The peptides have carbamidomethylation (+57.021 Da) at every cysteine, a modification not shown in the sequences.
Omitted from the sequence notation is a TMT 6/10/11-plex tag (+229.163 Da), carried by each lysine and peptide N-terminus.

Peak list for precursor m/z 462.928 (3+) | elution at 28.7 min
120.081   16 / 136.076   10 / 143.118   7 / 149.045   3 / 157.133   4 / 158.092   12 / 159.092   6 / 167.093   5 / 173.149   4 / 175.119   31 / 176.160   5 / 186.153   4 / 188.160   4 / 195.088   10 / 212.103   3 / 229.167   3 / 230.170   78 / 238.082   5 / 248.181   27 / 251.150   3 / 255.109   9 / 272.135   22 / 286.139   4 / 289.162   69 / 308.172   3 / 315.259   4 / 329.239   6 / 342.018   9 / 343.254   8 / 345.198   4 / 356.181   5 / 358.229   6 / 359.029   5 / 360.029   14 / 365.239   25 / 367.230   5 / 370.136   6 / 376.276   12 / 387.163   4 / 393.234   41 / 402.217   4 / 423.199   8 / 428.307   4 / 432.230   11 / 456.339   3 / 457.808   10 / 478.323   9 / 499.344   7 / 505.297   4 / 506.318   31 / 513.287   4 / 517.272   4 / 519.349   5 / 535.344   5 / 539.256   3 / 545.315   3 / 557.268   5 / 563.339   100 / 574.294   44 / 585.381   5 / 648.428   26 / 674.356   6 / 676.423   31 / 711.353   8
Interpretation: YLGLHGLDNR (confident)
Matched intensity: 72%
Order not shown by the fragments: L7-D8
Peak labels:
120.081   16 ? / 136.076   10 immonium Y / 143.118   7 ? / 149.045   3 ? / 157.133   4 ? / 158.092   12 y1-NH3 / 159.092   6 ? / 167.093   5 int HG-CO / 173.149   4 ? / 175.119   31 y1 / 176.160   5 ? / 186.153   4 ? / 188.160   4 ? / 195.088   10 int HG / 212.103   3 ? / 229.167   3 ? / 230.170   78 intact tag / 238.082   5 ? / 248.181   27 ? / 251.150   3 int LH / 255.109   9 ? / 272.135   22 y2-NH3 / 286.139   4 int GLD / 289.162   69 y2 / 308.172   3 int GLH / 315.259   4 ? / 329.239   6 ? / 342.018   9 ? / 343.254   8 ? / 345.198   4 ? / 356.181   5 y6++ / 358.229   6 ? / 359.029   5 ? / 360.029   14 ? / 365.239   25 a1 / 367.230   5 ? / 370.136   6 ? / 376.276   12 ? / 387.163   4 y3-NH3 / 393.234   41 b1 / 402.217   4 ? / 423.199   8 int HGLD / 428.307   4 ? / 432.230   11 y8-H2O++ / 456.339   3 ? / 457.808   10 ? / 478.323   9 a2 / 499.344   7 ? / 505.297   4 ? / 506.318   31 b2 / 513.287   4 ? / 517.272   4 y4 / 519.349   5 ? / 535.344   5 a3 / 539.256   3 ? / 545.315   3 ? / 557.268   5 y5-NH3 / 563.339   100 b3 / 574.294   44 y5 / 585.381   5 ? / 648.428   26 a4 / 674.356   6 ? / 676.423   31 b4 / 711.353   8 y6

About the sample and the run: The sample is from Rattus norvegicus. Sample conditions: material: whole brain. The proteins had been digested by trypsin. MS2 spectra: HCD, acquired on Orbitrap Fusion.